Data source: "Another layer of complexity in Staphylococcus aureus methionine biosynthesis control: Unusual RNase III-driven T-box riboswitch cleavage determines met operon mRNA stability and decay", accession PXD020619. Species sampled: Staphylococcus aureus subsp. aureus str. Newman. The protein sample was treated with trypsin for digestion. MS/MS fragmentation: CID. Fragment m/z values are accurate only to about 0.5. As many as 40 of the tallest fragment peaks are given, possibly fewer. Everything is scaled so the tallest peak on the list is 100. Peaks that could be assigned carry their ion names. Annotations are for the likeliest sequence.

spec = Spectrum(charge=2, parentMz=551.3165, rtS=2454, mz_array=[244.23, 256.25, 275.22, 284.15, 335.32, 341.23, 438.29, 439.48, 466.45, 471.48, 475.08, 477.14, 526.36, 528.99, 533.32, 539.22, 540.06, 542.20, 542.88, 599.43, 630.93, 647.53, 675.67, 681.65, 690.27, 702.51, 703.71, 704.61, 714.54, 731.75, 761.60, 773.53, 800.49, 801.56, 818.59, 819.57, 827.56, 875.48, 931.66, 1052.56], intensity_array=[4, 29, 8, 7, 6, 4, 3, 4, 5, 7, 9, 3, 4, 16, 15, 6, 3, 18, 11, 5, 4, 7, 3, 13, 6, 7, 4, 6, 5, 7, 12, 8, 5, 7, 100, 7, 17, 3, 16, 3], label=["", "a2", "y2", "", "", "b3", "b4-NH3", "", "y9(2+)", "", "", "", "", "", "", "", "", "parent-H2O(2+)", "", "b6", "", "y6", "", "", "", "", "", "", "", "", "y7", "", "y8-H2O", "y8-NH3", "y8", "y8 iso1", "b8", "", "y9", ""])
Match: [Carbamidomethyl]-ILGNGSLDKK
Reliability: fair, 80%
Other possibilities: another sequence or form (speculative, 20%)
Neutral mass: 1100.618 Da